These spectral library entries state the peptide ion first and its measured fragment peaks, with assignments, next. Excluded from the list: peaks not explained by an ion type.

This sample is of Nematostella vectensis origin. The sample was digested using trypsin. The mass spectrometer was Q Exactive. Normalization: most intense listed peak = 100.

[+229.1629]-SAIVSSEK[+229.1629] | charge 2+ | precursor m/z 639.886
230.169 100 whole tag
289.206 9 a1
317.201 27 b1
360.243 14 a2
370.227 3 b2-H2O
376.274 38 y1
388.238 47 b2
473.327 15 a3
487.307 2 y2-H2O
501.321 53 b3
505.317 9 y2
572.394 4 a4
592.348 16 y3
600.389 37 b4
630.880 17 prec-H2O^2
661.369 2 y4-H2O
669.411 2 b5-H2O
679.380 45 y4
687.422 16 b5
756.440 4 b6-H2O
774.453 7 b6
778.447 41 y5
875.499 3 a7
885.486 3 b7-H2O
891.531 17 y6
903.492 12 b7
962.569 17 y7
Certainty: 99%

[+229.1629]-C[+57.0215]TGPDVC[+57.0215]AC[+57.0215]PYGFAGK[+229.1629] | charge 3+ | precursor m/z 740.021
120.081 11 immonium F
133.043 68 immonium C(cam)
136.075 11 immonium Y
204.079 8 int C[+57.0215]A-CO
213.086 11 int PD
230.169 42 whole tag
232.074 11 int C[+57.0215]A
233.128 50 int PY-CO
261.122 15 int PY
270.107 3 int GPD
318.144 23 int PYG
362.204 2 a1
376.274 18 y1
390.199 11 b1
392.104 6 int C[+57.0215]AC[+57.0215]
415.285 7 y2-H2O
421.153 6 int C[+57.0215]PY
433.296 62 y2
491.247 10 b2
504.333 57 y3
548.268 28 b3
651.400 25 y4
708.422 60 y5
742.337 5 b5-H2O
760.347 100 b5
831.420 8 a6
859.415 60 b6
871.484 17 y6
968.537 57 y7
991.449 6 a7
1019.445 24 b7
1062.487 6 a8
1090.482 23 b8
1128.568 5 y8
1222.517 11 a9
1250.512 16 b9
Certainty: 99%

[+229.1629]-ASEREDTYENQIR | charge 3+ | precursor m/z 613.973
101.071 19 immonium Q
102.055 27 immonium E
112.087 16 immonium R-NH3
136.075 48 immonium Y
158.092 19 y1-NH3
175.118 90 y1
217.081 5 int SE
230.169 18 whole tag
243.108 9 int NQ
271.175 9 y2-NH3
273.211 5 a1
288.202 9 y2
301.206 10 b1
416.260 7 y3
489.286 7 a3
513.276 7 y4-NH3
517.280 20 b3
530.302 31 y4
656.355 13 b4-NH3
659.344 25 y5
673.380 17 b4
774.428 11 a5
785.395 10 b5-NH3
802.423 8 b5
822.407 21 y6
900.423 11 b6-NH3
917.449 100 b6
923.454 42 y7
1001.470 5 b7-NH3
1018.496 14 b7
1038.481 8 y8
1153.565 9 a8
1167.522 7 y9
1181.560 17 b8
1282.606 10 a9
1310.601 28 b9
1323.624 8 y10
1396.649 5 a10
1407.627 5 b10-NH3
1424.645 28 b10
1524.706 14 a11
1535.682 6 b11-NH3
1552.701 19 b11
Certainty: 99%

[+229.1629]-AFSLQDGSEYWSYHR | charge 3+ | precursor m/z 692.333
101.071 37 immonium Q
102.055 20 immonium E
110.071 47 immonium H
112.087 5 immonium R-NH3
120.081 7 immonium F
136.075 66 immonium Y
145.060 6 int GS
158.092 8 y1-NH3
159.091 43 immonium W
173.055 5 int DG
175.118 67 y1
199.071 11 int SE-H2O
217.081 6 int SE
230.169 24 whole tag
244.092 12 int QD
273.211 6 a1
295.150 12 y2-NH3
301.128 5 int YH
312.176 17 y2
420.279 5 a2
475.240 15 y3
507.311 10 a3
517.295 28 b3-H2O
535.306 100 b3
545.244 5 y4-NH3
562.271 51 y4
620.394 13 a4
630.378 18 b4-H2O
648.389 51 b4
731.324 13 y5-NH3
748.350 44 y5
776.448 19 b5
891.474 19 b6
911.412 31 y6
948.495 7 b7
1017.515 5 b8-H2O
1035.527 5 b8
1040.455 10 y7
1127.486 6 y8
1164.571 9 b9
1184.507 10 y9
1299.530 9 y10
Certainty: 99%

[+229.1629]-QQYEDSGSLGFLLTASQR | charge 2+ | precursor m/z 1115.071
101.071 5 immonium Q
120.081 11 immonium F
136.076 5 immonium Y
158.092 4 y1-NH3
175.118 24 y1
230.169 100 whole tag
330.232 10 a1
358.228 33 b1
461.245 5 y4
486.287 19 b2
562.292 8 y5
649.352 8 b3
675.376 5 y6
778.393 8 b4
893.416 31 b5
992.549 9 y9
1124.502 7 b8
1249.689 6 y12
1336.716 31 y13
1441.669 6 b11
1451.741 7 y14
1554.753 5 b12
1580.779 9 y15
1743.849 10 y16
1854.890 5 y17-NH3
1871.916 9 y17
Certainty: 99%